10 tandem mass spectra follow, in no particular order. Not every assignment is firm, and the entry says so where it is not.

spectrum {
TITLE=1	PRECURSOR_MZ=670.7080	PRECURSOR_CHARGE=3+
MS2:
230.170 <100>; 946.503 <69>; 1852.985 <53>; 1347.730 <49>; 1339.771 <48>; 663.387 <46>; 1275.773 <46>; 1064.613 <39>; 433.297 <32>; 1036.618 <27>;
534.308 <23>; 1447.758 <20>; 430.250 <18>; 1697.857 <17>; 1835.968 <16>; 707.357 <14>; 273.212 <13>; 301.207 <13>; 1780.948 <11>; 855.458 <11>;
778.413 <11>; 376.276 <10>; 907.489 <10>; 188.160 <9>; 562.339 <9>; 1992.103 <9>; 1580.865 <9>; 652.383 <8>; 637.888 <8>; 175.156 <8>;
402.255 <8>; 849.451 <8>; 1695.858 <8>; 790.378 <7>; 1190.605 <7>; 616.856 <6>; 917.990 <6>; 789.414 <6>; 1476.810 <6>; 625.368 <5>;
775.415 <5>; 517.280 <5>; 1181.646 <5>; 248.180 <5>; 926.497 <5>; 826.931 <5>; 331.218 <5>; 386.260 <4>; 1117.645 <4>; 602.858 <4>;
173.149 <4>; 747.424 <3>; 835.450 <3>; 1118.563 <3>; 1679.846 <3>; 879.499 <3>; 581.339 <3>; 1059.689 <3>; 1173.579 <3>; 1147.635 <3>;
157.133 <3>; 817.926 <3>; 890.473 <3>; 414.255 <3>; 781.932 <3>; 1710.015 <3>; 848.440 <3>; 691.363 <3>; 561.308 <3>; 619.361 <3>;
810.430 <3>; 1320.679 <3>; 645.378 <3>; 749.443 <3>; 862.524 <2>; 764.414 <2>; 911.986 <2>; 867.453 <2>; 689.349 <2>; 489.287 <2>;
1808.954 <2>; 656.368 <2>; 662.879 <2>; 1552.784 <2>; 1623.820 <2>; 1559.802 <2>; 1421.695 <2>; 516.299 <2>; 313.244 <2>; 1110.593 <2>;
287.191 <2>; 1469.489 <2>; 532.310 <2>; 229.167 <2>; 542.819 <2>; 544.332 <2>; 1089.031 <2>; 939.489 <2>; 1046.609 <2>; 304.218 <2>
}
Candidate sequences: {"[TMT6plex]-AESW[Trp->Kynurenin]K[TMT6plex]PADTEGK[TMT6plex]": 0.90}
Modified residues: a TMT 6/10/11-plex tag on the N-terminus, oxidation to kynurenine on W4, a TMT 6/10/11-plex tag on K5 and a TMT 6/10/11-plex tag on K12; Share of listed intensity explained: 55%; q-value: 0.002; Protein's organism: Mus musculus; Measured neutral mass: 2009.102 Da
Ions assigned: 230.17 = tag ion; 273.21 = a1; 301.21 = b1; 376.28 = y1; 402.26 = a2; 430.25 = b2; 433.30 = y2; 489.29 = a3; 517.28 = b3; 544.33 = y3-H2O; 562.34 = y3; 581.34 = b6 2+; 616.86 = b7 2+; 645.38 = y4-H2O; 652.38 = y8 2+; 663.39 = y4; 689.35 = b4-H2O; 707.36 = b4; 747.42 = y9 2+; 764.41 = internal ESW[Trp->Kynurenin]K[TMT6plex]; 778.41 = y5; 781.93 = y10-H2O 2+; 789.41 = b10 2+; 817.93 = b11 2+; 849.45 = y6; 855.46 = y11 2+; 946.50 = y7; 1036.62 = a5; 1046.61 = b5-H2O; 1064.61 = b5; 1347.73 = b8; 1476.81 = y9-NH3; 1559.80 = b10-H2O; 1580.87 = y10

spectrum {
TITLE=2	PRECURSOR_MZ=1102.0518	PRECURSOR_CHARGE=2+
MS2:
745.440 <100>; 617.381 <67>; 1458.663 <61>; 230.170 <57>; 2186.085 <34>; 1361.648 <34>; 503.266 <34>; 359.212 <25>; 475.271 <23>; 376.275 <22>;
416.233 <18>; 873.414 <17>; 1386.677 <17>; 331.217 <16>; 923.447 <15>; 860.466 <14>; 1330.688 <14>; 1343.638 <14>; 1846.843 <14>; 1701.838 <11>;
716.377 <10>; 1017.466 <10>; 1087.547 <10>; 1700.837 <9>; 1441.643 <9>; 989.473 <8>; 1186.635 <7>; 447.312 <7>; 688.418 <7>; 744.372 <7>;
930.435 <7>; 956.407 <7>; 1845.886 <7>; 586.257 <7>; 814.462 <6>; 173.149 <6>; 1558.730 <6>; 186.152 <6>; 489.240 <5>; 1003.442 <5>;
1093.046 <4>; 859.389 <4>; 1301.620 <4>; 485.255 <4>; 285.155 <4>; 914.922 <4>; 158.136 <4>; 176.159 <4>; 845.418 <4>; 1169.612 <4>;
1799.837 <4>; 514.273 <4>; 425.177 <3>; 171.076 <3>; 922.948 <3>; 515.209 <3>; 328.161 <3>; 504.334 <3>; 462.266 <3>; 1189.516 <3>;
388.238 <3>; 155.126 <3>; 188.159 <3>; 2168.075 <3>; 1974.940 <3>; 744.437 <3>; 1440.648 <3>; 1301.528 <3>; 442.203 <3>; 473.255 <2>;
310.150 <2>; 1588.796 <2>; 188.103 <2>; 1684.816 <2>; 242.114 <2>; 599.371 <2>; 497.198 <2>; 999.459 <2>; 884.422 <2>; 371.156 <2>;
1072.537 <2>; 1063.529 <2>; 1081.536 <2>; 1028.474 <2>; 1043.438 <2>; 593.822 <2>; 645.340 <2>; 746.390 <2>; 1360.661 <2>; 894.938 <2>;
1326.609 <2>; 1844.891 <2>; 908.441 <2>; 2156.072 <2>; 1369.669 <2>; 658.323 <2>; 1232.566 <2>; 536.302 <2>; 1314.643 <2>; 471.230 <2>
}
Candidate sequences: {"[TMT6plex]-EGSP[Oxidation]GAEGSP[Oxidation]GRDGAP[Oxidation]GAK[TMT6plex]": 0.70}
Measured neutral mass: 2202.089 Da
Ions assigned: 171.08 = internal P[Oxidation]G; 230.17 = tag ion; 242.11 = internal P[Oxidation]GA; 331.22 = a1; 359.21 = b1; 371.16 = internal P[Oxidation]GAE; 376.28 = y1; 388.24 = a2; 416.23 = b2; 442.20 = internal P[Oxidation]GRD; 447.31 = y2; 475.27 = a3; 485.26 = b3-H2O; 503.27 = b3; 504.33 = y3; 515.21 = internal P[Oxidation]GAEGS; 593.82 = y10 2+; 599.37 = y4-H2O; 617.38 = y4; 688.42 = y5; 716.38 = a6; 744.37 = b6; 745.44 = y6; 845.42 = a7; 860.47 = y7; 873.41 = b7; 922.95 = y18 2+; 930.44 = b8; 989.47 = a9; 999.46 = b9-H2O; 1017.47 = b9; 1093.05 = prec-H2O 2+; 1169.61 = y10-NH3; 1186.64 = y10; 1326.61 = b12-NH3; 1330.69 = y12; 1343.64 = b12; 1440.65 = b13-H2O; 1441.64 = b13-NH3; 1458.66 = b13; 1700.84 = y16; 1701.84 = y16 13C; 1844.89 = y18

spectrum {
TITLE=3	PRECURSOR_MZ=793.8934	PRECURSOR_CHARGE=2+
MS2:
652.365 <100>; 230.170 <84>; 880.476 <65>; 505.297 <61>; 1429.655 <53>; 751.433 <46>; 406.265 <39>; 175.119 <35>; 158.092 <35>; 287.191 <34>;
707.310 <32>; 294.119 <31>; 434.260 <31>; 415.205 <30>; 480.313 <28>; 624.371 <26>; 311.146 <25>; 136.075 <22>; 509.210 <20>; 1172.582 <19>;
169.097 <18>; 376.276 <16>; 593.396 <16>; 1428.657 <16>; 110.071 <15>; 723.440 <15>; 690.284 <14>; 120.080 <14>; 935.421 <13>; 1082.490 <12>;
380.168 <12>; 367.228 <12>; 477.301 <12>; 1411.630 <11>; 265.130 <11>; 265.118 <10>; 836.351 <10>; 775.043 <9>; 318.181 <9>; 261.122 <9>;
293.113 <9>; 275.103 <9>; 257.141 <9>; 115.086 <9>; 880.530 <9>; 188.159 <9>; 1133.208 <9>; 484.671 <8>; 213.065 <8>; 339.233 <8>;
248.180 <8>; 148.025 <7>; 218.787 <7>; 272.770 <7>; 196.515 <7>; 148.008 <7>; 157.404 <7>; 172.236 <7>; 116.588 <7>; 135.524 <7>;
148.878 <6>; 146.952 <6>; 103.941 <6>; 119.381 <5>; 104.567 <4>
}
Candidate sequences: {"[TMT6plex]-GFAFVEYESH[Oxidation]R": 0.75}
Measured neutral mass: 1585.772 Da
Ions assigned: 110.07 = Imm-H; 120.08 = Imm-F; 136.08 = Imm-Y; 158.09 = y1-NH3; 175.12 = y1; 230.17 = tag ion; 265.12 = internal EY-CO; 275.10 = internal EY-H2O; 287.19 = b1; 293.11 = internal EY; 311.15 = y2-NH3; 318.18 = internal AFV; 406.27 = a2; 415.21 = y3; 434.26 = b2; 477.30 = a3; 505.30 = b3; 624.37 = a4; 652.37 = b4; 690.28 = y5-NH3; 707.31 = y5; 723.44 = a5; 751.43 = b5; 836.35 = y6; 880.48 = b6; 935.42 = y7; 1082.49 = y8; 1172.58 = b8

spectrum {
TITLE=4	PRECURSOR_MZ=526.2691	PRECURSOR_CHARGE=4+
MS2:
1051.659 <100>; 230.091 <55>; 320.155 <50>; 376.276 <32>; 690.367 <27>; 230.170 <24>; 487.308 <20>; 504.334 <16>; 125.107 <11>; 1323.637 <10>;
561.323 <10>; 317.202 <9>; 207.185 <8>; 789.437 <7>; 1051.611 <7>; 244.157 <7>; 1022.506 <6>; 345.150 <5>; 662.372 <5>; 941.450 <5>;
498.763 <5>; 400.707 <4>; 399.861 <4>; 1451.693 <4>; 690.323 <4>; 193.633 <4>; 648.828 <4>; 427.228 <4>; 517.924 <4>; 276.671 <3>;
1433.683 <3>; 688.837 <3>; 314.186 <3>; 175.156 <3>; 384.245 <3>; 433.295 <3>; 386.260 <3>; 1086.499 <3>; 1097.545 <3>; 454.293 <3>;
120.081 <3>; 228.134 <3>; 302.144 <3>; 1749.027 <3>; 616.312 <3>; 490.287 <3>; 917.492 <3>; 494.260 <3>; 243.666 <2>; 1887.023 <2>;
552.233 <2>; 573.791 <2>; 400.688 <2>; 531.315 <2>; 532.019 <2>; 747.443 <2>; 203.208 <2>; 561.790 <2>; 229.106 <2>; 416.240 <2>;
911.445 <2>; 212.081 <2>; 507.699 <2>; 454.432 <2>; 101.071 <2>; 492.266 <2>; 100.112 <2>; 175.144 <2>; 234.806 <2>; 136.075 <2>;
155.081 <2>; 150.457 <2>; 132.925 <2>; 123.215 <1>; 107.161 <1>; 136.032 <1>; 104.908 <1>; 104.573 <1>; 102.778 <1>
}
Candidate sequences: {"[TMT6plex]-SPFEVQVGPEAGM[Oxidation]QK[TMT6plex] plus an aluminium ion in place of three protons (+23.958 Da), site not determined": 0.90}
Protein's organism: Mus musculus; Measured neutral mass: 2101.047 Da
Ions assigned: 101.07 = Imm-Q; 120.08 = Imm-F; 230.17 = tag ion; 244.16 = y2-NH3 2+; 317.20 = b1; 376.28 = y1; 386.26 = a2; 487.31 = y2-NH3; 504.33 = y2; 561.32 = b3; 662.37 = a4; 690.37 = b4; 789.44 = b5; 917.49 = b6; 1022.51 = y8-CH4SO; 1086.50 = y8; 1323.64 = b10; 1433.68 = b12-H2O; 1451.69 = b12

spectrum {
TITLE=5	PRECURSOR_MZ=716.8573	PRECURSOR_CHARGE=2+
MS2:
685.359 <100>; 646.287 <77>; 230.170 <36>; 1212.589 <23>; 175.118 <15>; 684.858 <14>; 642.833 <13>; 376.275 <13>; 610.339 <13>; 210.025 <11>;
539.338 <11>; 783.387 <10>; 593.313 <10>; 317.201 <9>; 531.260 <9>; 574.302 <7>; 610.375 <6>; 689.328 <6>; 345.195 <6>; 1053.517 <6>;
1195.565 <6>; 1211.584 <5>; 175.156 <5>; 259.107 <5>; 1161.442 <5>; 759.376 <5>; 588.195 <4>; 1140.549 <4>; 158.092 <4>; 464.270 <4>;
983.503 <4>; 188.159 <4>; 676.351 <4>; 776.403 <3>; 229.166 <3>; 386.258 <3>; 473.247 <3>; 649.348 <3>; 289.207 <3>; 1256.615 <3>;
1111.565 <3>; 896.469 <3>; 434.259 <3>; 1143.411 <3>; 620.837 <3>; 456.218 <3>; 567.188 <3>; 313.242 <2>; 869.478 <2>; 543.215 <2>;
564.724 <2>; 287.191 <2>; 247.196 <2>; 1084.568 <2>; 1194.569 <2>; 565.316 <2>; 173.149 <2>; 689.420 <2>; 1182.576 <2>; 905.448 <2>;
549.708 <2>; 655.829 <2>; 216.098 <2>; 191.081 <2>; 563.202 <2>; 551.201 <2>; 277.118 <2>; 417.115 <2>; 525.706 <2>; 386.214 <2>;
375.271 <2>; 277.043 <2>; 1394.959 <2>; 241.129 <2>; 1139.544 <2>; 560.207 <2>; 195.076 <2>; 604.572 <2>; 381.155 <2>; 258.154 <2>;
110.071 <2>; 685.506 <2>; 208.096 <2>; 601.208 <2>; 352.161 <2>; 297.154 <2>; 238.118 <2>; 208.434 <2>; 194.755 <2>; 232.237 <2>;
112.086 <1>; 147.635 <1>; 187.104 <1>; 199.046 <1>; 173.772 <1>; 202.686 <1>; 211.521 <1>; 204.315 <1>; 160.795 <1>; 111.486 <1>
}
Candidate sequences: {"[TMT6plex]-SFEW[Trp->Kynurenin]LSQM[Oxidation]R": 0.40}
Measured neutral mass: 1431.700 Da
Ions assigned: 112.09 = Imm-R-NH3; 158.09 = y1-NH3; 175.12 = y1; 230.17 = tag ion; 258.15 = y2-CH4SO; 289.21 = a1; 317.20 = b1; 386.21 = y3-CH4SO; 464.27 = b2; 473.25 = y4-CH4SO; 565.32 = a3; 593.31 = b3; 684.86 = prec-CH4SO 2+; 776.40 = y6-CH4SO; 783.39 = b4; 896.47 = b5; 905.45 = y7-CH4SO; 983.50 = b6; 1111.57 = b7

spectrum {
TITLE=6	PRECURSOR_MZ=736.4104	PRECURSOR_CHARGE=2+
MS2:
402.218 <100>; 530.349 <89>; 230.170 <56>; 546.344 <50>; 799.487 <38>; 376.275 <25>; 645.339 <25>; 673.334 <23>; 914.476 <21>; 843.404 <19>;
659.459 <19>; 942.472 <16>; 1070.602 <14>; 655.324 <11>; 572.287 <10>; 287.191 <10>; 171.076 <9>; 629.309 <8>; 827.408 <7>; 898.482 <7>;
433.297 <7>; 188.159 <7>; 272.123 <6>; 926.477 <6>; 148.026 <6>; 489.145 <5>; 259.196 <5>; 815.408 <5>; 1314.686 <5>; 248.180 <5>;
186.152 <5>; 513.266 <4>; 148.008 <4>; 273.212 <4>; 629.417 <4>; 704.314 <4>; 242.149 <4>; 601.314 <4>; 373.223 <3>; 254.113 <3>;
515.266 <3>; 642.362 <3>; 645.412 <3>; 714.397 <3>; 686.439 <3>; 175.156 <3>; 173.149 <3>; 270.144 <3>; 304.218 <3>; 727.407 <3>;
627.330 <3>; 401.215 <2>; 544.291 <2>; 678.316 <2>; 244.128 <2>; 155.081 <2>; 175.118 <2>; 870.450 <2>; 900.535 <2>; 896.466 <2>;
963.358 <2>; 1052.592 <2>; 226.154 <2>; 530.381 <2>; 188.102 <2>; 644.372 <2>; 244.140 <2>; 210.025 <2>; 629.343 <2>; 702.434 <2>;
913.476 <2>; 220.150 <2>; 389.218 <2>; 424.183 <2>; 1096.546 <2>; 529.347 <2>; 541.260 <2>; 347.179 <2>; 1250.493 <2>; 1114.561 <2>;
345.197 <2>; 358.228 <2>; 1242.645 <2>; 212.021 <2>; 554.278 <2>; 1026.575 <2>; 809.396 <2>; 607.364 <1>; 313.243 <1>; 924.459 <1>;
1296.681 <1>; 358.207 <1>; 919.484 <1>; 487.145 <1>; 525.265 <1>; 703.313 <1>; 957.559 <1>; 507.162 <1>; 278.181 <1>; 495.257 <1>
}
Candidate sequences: {"[TMT6plex]-GDP[Oxidation]GTP[Oxidation]GVPGK[TMT6plex]": 0.65, "[TMT6plex]-GDP[Oxidation]GTPGVP[Oxidation]GK[TMT6plex]": 0.10}
Measured neutral mass: 1470.806 Da
Ions assigned under the best match: 155.08 = internal PG; 171.08 = internal P[Oxidation]G; 230.17 = tag ion; 254.11 = internal P[Oxidation]GT-H2O; 259.20 = a1; 270.14 = internal P[Oxidation]GV; 272.12 = internal P[Oxidation]GT; 287.19 = b1; 376.28 = y1; 402.22 = b2; 433.30 = y2; 515.27 = b3; 530.35 = y3; 541.26 = internal P[Oxidation]GTP[Oxidation]GV; 544.29 = a4; 554.28 = b4-H2O; 572.29 = b4; 629.42 = y4; 645.34 = a5; 655.32 = b5-H2O; 673.33 = b5; 686.44 = y5; 727.41 = prec-H2O 2+; 799.49 = y6; 815.41 = a7; 843.40 = b7; 900.54 = y7; 914.48 = a8; 924.46 = b8-H2O; 942.47 = b8; 957.56 = y8; 1052.59 = y9-H2O; 1070.60 = y9; 1096.55 = b10

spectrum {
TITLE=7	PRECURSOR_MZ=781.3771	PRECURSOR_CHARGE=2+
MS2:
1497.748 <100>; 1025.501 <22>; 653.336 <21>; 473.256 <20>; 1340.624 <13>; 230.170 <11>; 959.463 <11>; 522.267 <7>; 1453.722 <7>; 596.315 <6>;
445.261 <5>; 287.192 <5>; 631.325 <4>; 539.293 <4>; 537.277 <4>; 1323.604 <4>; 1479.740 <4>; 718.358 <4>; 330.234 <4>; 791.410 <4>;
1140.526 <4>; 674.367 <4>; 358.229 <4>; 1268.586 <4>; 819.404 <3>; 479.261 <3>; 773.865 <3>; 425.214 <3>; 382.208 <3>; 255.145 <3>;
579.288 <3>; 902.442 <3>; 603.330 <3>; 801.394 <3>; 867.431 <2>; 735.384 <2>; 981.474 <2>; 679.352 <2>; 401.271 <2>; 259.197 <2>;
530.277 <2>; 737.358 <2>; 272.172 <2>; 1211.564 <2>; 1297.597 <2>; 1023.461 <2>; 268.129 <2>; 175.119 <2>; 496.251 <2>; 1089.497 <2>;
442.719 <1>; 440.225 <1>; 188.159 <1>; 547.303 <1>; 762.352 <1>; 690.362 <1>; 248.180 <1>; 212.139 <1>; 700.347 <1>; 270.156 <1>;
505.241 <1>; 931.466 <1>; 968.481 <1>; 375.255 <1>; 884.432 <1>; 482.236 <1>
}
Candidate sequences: {"[TMT6plex]-GADGTSTM[Oxidation]GPP[Oxidation]GPR": 0.70}
Measured neutral mass: 1560.740 Da
Ions assigned: 175.12 = y1; 230.17 = tag ion; 255.15 = y2-NH3; 259.20 = a1; 268.13 = internal GPP[Oxidation]; 272.17 = y2; 287.19 = b1; 330.23 = a2; 358.23 = b2; 425.21 = y4-NH3; 445.26 = a3; 473.26 = b3; 522.27 = y5-NH3; 530.28 = b4; 539.29 = y5; 579.29 = y6-NH3; 596.32 = y6; 603.33 = a5; 631.33 = b5; 679.35 = y7-CH4SO; 690.36 = a6; 700.35 = b6-H2O; 718.36 = b6; 791.41 = a7; 801.39 = b7-H2O; 819.40 = b7; 867.43 = y9-CH4SO; 902.44 = b8-CH4SO; 959.46 = b9-CH4SO; 968.48 = y10-CH4SO; 1023.46 = b9; 1025.50 = y11-CH4SO; 1089.50 = y11; 1140.53 = y12-CH4SO; 1211.56 = y13-CH4SO

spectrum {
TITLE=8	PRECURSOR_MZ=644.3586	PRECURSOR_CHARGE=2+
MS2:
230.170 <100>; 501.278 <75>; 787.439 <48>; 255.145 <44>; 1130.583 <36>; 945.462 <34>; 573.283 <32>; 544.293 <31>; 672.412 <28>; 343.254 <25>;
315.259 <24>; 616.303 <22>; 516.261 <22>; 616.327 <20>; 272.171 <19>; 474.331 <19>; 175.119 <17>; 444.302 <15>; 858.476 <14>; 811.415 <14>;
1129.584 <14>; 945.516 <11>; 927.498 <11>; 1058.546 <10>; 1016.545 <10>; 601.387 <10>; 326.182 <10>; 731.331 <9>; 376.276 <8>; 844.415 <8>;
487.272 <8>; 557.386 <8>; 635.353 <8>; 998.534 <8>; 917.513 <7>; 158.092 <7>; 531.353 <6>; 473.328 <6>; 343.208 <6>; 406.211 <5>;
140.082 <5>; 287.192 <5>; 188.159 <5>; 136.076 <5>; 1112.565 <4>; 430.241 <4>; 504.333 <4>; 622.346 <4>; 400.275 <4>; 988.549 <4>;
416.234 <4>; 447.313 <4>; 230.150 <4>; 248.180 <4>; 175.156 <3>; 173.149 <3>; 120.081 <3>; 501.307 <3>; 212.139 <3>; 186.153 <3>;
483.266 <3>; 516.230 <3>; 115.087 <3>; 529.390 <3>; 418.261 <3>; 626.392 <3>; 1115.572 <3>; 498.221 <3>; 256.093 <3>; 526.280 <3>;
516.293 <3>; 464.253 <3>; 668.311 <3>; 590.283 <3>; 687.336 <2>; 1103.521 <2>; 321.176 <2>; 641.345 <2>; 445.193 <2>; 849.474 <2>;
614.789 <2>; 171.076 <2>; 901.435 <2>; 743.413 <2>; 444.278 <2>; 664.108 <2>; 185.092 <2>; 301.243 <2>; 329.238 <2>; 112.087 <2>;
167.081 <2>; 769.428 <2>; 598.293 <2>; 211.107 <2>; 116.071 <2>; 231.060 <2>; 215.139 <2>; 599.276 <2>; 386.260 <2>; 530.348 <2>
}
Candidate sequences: {"[TMT6plex]-ITLDDASAPR": 0.99}
Modified residues: a TMT 6/10/11-plex tag on the N-terminus; Share of listed intensity explained: 60%; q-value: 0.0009; Protein's organism: Mus musculus; Measured neutral mass: 1286.703 Da; Cleavage: one end was not made by the enzyme
Ions assigned: 112.09 = Imm-R-NH3; 158.09 = y1-NH3; 175.12 = y1; 215.14 = internal TL; 230.17 = tag ion; 231.06 = internal DD; 255.15 = y2-NH3; 272.17 = y2; 315.26 = a1; 326.18 = y3-NH3; 343.21 = y3; 343.25 = b1; 430.24 = y4; 444.30 = b2; 445.19 = internal TLDD; 483.27 = y5-H2O; 501.28 = y5; 529.39 = a3; 557.39 = b3; 598.29 = y6-H2O; 599.28 = y6-NH3; 616.30 = y6; 635.35 = prec-H2O 2+; 672.41 = b4; 731.33 = y7; 769.43 = b5-H2O; 787.44 = b5; 844.42 = y8; 858.48 = b6; 917.51 = a7; 927.50 = b7-H2O; 945.46 = y9; 945.52 = b7; 988.55 = a8; 998.53 = b8-H2O; 1016.55 = b8

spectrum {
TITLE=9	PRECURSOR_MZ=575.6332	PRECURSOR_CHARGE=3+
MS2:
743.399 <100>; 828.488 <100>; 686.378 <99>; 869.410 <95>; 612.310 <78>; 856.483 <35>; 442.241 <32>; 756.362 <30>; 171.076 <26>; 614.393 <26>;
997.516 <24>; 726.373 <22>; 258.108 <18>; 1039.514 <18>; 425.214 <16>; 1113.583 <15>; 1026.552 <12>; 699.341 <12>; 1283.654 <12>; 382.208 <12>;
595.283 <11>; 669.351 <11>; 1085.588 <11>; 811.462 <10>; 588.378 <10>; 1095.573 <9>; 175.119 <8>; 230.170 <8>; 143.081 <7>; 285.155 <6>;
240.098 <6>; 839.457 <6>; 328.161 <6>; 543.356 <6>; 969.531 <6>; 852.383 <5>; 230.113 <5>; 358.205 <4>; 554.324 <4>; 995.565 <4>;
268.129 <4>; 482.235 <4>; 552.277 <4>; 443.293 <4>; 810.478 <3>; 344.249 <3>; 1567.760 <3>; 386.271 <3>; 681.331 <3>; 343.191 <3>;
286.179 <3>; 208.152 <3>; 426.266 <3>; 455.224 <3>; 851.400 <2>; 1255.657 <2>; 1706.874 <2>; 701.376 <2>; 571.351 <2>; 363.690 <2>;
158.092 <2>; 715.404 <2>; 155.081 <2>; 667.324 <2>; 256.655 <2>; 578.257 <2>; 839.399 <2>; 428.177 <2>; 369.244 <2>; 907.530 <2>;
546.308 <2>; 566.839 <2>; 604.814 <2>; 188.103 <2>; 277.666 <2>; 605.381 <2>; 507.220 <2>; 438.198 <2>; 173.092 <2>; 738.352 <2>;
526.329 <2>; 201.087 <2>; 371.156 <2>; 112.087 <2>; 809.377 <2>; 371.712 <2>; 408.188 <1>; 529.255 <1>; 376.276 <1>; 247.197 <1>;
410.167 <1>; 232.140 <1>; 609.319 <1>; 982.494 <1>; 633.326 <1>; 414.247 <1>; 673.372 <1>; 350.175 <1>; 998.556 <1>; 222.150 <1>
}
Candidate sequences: {"[TMT6plex]-RGQDGIP[Oxidation]GSP[Oxidation]GPP[Oxidation]GR": 0.75}
Measured neutral mass: 1723.878 Da
Ions assigned: 112.09 = Imm-R-NH3; 143.08 = internal P[Oxidation]G-CO; 155.08 = internal GP; 158.09 = y1-NH3; 171.08 = internal P[Oxidation]G; 173.09 = internal SP[Oxidation]-CO; 175.12 = y1; 201.09 = internal SP[Oxidation]; 222.15 = b2 2+; 230.17 = tag ion; 232.14 = y2; 240.10 = internal P[Oxidation]GS-H2O; 258.11 = internal P[Oxidation]GS; 268.13 = internal P[Oxidation]GP; 277.67 = b3-NH3 2+; 286.18 = b3 2+; 328.16 = y3-NH3; 350.18 = y7 2+; 363.69 = b5-NH3 2+; 371.16 = internal P[Oxidation]GSP[Oxidation]; 386.27 = b1; 425.21 = y4-NH3; 426.27 = b2-NH3; 428.18 = internal P[Oxidation]GSP[Oxidation]G; 438.20 = internal P[Oxidation]GPP[Oxidation]G; 442.24 = y4; 443.29 = b2; 482.24 = y5-NH3; 543.36 = a3; 554.32 = b3-NH3; 571.35 = b3; 595.28 = y6-NH3; 604.81 = b10-H2O 2+; 612.31 = y6; 633.33 = b11-H2O 2+; 669.35 = b4-NH3; 681.33 = y7-H2O; 686.38 = b4; 699.34 = y7; 715.40 = a5; 726.37 = b5-NH3; 738.35 = y8-H2O; 743.40 = b5; 756.36 = y8; 828.49 = a6; 839.46 = b6-NH3; 851.40 = y9-H2O; 852.38 = y9-NH3; 856.48 = b6; 869.41 = y9; 969.53 = b7; 982.49 = y10; 998.56 = a8; 1026.55 = b8; 1039.51 = y11; 1085.59 = a9; 1095.57 = b9-H2O; 1113.58 = b9; 1255.66 = a11; 1283.65 = b11

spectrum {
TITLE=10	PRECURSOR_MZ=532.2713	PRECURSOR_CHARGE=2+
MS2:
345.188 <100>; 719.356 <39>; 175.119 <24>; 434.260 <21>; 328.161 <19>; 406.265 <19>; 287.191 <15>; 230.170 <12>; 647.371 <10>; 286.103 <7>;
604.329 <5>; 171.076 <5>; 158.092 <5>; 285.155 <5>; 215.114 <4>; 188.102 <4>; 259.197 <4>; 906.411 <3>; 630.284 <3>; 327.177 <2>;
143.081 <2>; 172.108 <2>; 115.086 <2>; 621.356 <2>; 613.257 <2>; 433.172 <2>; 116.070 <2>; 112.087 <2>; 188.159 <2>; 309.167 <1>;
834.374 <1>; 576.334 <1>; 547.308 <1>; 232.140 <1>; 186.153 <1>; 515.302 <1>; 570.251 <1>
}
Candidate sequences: {"[TMT6plex]-GFP[Oxidation]GDP[Oxidation]GR": 0.90}
Modified residues: a TMT 6/10/11-plex tag on the N-terminus, oxidation on P3 and oxidation on P6; Share of listed intensity explained: 89%; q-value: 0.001; Protein's organism: Mus musculus; Measured neutral mass: 1062.528 Da
Ions assigned: 112.09 = Imm-R-NH3; 143.08 = internal P[Oxidation]G-CO; 158.09 = y1-NH3; 171.08 = internal P[Oxidation]G; 175.12 = y1; 215.11 = y2-NH3; 230.17 = tag ion; 232.14 = y2; 259.20 = a1; 286.10 = internal P[Oxidation]GD; 287.19 = b1; 327.18 = y3-H2O; 328.16 = y3-NH3; 345.19 = y3; 406.27 = a2; 433.17 = internal FP[Oxidation]GD; 434.26 = b2; 547.31 = b3; 576.33 = a4; 604.33 = b4; 613.26 = y6-NH3; 630.28 = y6; 719.36 = b5

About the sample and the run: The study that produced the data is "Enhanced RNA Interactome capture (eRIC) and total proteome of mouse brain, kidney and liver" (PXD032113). Organism: Mus musculus. Digestion: trypsin. Analysis was carried out on Orbitrap Fusion Lumos.